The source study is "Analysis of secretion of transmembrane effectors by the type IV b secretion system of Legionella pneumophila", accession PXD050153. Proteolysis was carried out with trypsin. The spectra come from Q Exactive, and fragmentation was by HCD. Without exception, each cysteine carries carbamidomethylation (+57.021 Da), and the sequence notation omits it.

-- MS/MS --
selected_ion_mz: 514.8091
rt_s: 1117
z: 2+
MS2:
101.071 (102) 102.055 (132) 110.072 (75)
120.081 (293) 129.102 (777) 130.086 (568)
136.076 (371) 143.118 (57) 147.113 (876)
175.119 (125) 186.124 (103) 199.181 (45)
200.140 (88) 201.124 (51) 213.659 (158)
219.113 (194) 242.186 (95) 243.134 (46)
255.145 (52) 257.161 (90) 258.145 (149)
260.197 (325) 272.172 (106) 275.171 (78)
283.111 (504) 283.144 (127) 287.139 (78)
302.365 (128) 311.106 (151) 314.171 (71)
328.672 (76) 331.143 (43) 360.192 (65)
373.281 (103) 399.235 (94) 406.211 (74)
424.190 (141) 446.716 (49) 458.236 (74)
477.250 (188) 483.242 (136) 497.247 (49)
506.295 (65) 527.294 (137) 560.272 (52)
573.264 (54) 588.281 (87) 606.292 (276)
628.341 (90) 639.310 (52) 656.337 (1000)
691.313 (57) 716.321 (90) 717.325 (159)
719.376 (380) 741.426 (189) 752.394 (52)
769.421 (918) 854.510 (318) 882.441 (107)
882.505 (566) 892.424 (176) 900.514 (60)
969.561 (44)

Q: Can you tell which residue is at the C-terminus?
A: Lysine, written K.

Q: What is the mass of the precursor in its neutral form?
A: The calculation (m/z − 1.00728) × 2 returns 1027.604 Da.

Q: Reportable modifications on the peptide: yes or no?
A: The answer is no.

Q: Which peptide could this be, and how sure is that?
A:
* RIEQELLK | high

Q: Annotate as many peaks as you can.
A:
- imm(Q), 101.071
- imm(E), 102.055
- y1-H2O+, 129.102
- y1-NH3+, 130.086
- y1+, 147.113
- y2-H2O+, 242.186
- IE internal, 243.134
- b4-H2O++, 255.145
- y2+, 260.197
- b5++, 328.672
- y3+, 373.281
- b3+, 399.235
- precursor-NH3++, 506.295
- b4+, 527.294
- a5+, 628.341
- b5-NH3+, 639.310
- b5+, 656.337
- a6+, 741.426
- b6-NH3+, 752.394
- b6+, 769.421
- a7+, 854.510
- b7+, 882.505

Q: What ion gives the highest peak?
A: That peak, m/z 656.337, is b5+: the first 5 residues (RIEQE), charge 1+.

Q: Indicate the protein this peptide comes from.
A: Nucleoside-diphosphate sugar epimerase/dehydratase (JBJ86_05080, A0AAN5PG05), residues 332 to 339 (not unique: other genes encoding it, 3).

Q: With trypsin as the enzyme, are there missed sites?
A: No cut occurred after R1, so the count is 1.

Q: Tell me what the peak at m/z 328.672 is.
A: m/z 328.672 is assigned as b5++, that is, the first 5 residues (RIEQE), charge 2+.